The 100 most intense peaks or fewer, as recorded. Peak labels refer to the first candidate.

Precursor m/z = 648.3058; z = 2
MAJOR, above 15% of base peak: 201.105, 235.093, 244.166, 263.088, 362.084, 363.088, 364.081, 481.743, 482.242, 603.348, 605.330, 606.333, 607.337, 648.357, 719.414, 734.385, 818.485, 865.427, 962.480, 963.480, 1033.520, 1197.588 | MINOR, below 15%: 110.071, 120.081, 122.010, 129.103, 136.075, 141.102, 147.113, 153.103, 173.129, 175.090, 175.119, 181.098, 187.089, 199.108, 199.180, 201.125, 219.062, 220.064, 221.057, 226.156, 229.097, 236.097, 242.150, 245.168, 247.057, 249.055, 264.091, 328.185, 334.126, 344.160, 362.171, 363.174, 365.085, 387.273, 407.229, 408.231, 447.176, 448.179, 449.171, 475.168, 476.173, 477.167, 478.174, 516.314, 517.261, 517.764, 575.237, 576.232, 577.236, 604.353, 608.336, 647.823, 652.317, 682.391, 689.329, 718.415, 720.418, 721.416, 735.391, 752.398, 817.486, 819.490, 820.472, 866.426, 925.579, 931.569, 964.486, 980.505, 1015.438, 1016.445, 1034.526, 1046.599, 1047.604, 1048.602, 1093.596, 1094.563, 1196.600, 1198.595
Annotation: 175.119 y1, 387.273 y3, 516.314 y4, 603.348 y5, 734.385 y6, 865.427 y7, 962.480 y8, 481.743 y8^2, 1033.520 y9, 517.261 y9^2, 263.088 b2, 334.126 b3, 122.010 a1, 235.093 a2, 447.176 PMMS internal, 236.097 a2+i, 264.091 b2+i, 482.242 y8^2+i, 517.764 y9^2+i, 604.353 y5+i, 735.391 y6+i, 866.426 y7+i, 963.480 y8+i, 964.486 y8+2i, 1034.526 y9+i
Likeliest peptide: C[Methylthio]LAPMMSEVIR
Assignment confidence: almost certain
Mods: methylthio (MMTS) blocking on C1
Monoisotopic mass: 1294.5906 Da
Precursor mass error: +5.0 ppm
Share of listed intensity explained: 44%
Cleavages seen: 8 of 10
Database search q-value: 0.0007
Organism: Rattus norvegicus
Precursor neutral mass: 1294.597 Da
Order taken from the database: C1-L2, V9-I10

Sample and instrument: organism=Rattus norvegicus. Proteolysis was carried out with trypsin. For these measurements the instrument was Orbitrap Exploris 480 and fragmentation was done by HCD.